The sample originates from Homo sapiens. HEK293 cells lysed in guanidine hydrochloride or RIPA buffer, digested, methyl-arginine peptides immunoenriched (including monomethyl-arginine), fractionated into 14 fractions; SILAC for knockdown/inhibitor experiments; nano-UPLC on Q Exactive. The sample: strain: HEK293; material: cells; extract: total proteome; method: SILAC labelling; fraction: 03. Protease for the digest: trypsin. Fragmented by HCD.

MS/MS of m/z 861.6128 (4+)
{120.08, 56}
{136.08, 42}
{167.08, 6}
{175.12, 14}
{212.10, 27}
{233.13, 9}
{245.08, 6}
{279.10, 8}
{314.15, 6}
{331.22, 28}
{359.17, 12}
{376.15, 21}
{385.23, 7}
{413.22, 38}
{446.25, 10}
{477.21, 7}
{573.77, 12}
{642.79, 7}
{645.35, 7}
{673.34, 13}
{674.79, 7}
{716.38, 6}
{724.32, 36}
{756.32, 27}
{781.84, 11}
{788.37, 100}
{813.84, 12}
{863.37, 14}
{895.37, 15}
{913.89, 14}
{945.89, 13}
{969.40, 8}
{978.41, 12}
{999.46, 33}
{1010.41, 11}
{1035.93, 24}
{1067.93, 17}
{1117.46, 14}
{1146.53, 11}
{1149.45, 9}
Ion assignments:
y1	175.12
y2	331.22
y3	446.25
y11²⁺	674.79
y12²⁺	756.32
y13²⁺	813.84
y14²⁺	895.37
y15²⁺	945.89
y16²⁺	1010.41
y17²⁺	1067.93
y18²⁺	1149.45
b4	413.22
b6	673.34
b7	788.37
b9	999.46
b10	1146.53
b10²⁺	573.77
y11-CH4SO²⁺	642.79
y12-CH4SO²⁺	724.32
y13-CH4SO²⁺	781.84
y14-CH4SO²⁺	863.37
y15-CH4SO²⁺	913.89
y16-CH4SO²⁺	978.41
y17-CH4SO²⁺	1035.93
y18-CH4SO²⁺	1117.46
a4	385.23
a6	645.35
internal PN	212.10
internal DE	245.08
internal YD	279.10
internal PNF	359.17
internal PYD	376.15
imm F	120.08
imm Y	136.08
Putative peptide: GRAQPYDPNFYDETYDYGGFTMM[Oxidation]FDDRR
Match confidence: uncertain, 50%
Could also be: GRAQPYDPNFYDETYDYGGFTM[Oxidation]MFDDRR, uncertain, 50%
Same sequence; the site is what is uncertain.
Species: Homo sapiens